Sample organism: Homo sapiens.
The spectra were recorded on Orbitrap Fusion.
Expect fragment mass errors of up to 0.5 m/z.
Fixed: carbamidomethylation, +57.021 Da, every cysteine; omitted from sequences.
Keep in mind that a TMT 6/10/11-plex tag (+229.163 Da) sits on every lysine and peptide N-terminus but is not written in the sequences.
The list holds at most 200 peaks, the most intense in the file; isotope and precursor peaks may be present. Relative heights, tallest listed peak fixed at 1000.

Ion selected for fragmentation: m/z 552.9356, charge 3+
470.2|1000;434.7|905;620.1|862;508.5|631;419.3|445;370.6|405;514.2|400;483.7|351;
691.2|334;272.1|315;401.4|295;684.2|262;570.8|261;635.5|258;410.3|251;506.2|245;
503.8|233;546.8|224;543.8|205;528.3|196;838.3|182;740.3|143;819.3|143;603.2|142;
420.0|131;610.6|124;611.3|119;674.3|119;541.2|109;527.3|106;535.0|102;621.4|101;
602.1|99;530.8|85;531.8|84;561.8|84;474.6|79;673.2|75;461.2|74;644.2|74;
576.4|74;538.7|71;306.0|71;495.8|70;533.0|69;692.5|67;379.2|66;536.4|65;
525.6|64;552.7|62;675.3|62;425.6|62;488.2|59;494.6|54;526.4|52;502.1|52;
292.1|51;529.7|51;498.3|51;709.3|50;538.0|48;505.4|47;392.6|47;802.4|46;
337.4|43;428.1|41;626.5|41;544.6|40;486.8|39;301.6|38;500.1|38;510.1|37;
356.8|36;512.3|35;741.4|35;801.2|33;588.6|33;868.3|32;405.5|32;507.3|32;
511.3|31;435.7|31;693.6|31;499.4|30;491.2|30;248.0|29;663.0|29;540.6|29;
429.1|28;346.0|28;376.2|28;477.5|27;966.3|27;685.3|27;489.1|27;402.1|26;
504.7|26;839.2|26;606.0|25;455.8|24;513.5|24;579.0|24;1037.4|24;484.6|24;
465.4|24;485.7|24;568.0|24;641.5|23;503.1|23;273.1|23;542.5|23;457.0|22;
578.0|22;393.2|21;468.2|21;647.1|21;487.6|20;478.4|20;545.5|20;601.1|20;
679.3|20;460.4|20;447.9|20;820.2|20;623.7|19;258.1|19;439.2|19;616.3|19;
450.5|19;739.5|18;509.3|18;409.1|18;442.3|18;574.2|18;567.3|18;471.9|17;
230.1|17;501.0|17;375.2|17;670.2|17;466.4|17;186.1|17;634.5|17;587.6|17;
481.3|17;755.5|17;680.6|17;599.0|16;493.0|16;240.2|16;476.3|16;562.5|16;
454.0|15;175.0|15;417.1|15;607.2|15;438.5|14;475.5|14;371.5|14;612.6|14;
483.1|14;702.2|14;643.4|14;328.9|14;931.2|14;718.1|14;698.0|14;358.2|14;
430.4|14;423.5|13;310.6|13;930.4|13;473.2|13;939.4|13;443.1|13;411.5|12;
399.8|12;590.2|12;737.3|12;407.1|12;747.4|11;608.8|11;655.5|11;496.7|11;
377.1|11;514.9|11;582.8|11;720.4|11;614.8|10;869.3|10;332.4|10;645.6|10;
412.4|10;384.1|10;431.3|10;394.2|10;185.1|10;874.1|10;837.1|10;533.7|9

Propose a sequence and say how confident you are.
QAS[+79.9663]LEQANSFPR (prob. 99%)

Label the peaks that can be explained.
ion	m/z
y2	272.1
y7++	410.3
y3	419.3
b6-H3PO4++	434.7
b7-H3PO4++	470.2
b6++	483.7
y4-H2O	488.2
b3-H3PO4	498.3
y4	506.2
y4 M+1	507.3
b8-H3PO4++	527.3
precursor-H2O+++	546.8
b9-H3PO4++	570.8
y5-H2O	602.1
y5-NH3	603.2
b9-H2O++	610.6
b4-H3PO4	611.3
b9++ or y5	620.1
y6-NH3	674.3
y6-NH3 M+1	675.3
b10-H2O++	684.2
y6	691.2
b4	709.3
b5-H3PO4	740.3
b5-H3PO4 M+1	741.4
y7	819.3
y7 M+1	820.2
b5	838.3
b5 M+1	839.2
b6	966.3
b7	1037.4

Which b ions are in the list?
b4, b5, b6 and b7.

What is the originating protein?
Myc target protein 1 (MYCT1, Q8N699), residues 147 to 158.

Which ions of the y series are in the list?
y2, y3, y4, y6 and y7.

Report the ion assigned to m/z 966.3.
The ion observed at m/z 966.3 is b6. It represents the first 6 residues (QASLEQ), charge 1+.